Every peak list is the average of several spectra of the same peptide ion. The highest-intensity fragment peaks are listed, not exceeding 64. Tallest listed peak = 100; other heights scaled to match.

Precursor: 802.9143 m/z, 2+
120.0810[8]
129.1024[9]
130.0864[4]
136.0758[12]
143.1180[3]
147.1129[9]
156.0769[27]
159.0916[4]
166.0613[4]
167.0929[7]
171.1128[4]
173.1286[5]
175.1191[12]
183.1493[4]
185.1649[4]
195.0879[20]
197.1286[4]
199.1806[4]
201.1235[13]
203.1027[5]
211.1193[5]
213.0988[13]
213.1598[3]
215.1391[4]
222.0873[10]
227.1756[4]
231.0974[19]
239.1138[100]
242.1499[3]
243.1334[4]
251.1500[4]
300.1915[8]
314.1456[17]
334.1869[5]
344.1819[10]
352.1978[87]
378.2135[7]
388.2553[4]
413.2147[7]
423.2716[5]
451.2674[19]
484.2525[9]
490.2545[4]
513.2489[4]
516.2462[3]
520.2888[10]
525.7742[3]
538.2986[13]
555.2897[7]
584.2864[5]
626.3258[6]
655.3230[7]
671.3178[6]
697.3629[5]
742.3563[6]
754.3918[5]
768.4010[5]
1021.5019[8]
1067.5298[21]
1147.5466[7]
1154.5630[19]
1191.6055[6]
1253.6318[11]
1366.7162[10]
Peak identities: 156.0769 y1+; 213.0988 y2+; 314.1456 y3+; 413.2147 y4+; 484.2525 y5+; 555.2897 y6+; 626.3258 y7+; 697.3629 y8+; 768.4010 y9+; 1067.5298 y12+; 1154.5630 y13+; 1253.6318 y14+; 1366.7162 y15+; 239.1138 b2+; 352.1978 b3+; 451.2674 b4+; 538.2986 b5+; 490.2545 b10++; 525.7742 b11++; 195.0879 y2-H2O+; 334.1869 b3-H2O+; 520.2888 b5-H2O+; 211.1193 a2+; 423.2716 a4+; 143.1180 internal-AV-CO; 171.1128 internal-AV; 173.1286 internal-VT-CO; 185.1649 internal-LV-CO; 201.1235 internal-VT; 213.1598 internal-LV; 242.1499 internal-AAV; 251.1500 internal-HL; 300.1915 internal-LVS; 513.2489 internal-PAMAAA
Assignment: THLVSPAMAAAAAVTGH - very high, 99%
Modified residues: none
Molecular formula: C69H113N21O21S
Theoretical neutral mass: 1603.8141 Da
Matched intensity: 70%
Protein match: 3-isopropylmalate dehydratase large subunit (leuC, P0A6A6)
Protein's organism: Escherichia coli
Residues whose order the peaks leave open: T1-H2, P6-M8

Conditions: In terms of species, the sample is from Escherichia coli. Fragmented using HCD.